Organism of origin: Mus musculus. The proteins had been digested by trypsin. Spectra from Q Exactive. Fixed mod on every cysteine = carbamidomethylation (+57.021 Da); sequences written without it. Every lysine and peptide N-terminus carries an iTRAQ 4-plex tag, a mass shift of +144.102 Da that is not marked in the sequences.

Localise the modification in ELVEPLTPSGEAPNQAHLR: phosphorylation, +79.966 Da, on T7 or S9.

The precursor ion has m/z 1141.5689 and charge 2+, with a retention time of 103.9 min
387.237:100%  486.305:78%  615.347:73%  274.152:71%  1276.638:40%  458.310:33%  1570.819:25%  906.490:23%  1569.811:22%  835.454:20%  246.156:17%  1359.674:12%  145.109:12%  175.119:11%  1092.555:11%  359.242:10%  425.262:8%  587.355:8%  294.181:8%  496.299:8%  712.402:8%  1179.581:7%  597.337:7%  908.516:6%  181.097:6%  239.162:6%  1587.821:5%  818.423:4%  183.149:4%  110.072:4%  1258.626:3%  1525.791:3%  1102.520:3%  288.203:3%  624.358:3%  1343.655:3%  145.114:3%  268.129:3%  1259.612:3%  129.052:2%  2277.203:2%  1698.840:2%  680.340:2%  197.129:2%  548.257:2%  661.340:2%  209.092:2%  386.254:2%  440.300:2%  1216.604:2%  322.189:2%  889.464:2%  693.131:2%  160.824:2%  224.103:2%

Result: site T7, ELVEPLT(ph)PSGEAPNQAHLR. For y11 at 1179.581 and y12 at 1276.638, T7 gives a match and placement on S9 gives none.

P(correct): 0.99
Annotated peaks: y1 = 175.119, y2 = 288.203, y3 = 425.262, y4 = 496.299, y5 = 624.358, y7 = 835.454, y8 = 906.490, y10 = 1092.555, y11 = 1179.581, y12 = 1276.638, b1 = 274.152, b2 = 387.237, b3 = 486.305, b4 = 615.347, b5 = 712.402, y7-NH3 = 818.423, y8-NH3 = 889.464, y12-H2O = 1258.626, y12-NH3 = 1259.612, y13-H3PO4 = 1359.674, y13-H3PO4^2 = 680.340, y15-H3PO4 = 1569.811, b4-H2O = 597.337, b7-H3PO4 = 908.516, a1 = 246.156, a2 = 359.242, a3 = 458.310, a4 = 587.355, internal AHL = 322.189, internal PNQAH = 548.257, internal PNQAHL = 661.340, imm. H = 110.072, whole tag = 145.109, y15-H3PO4 M+1 = 1570.819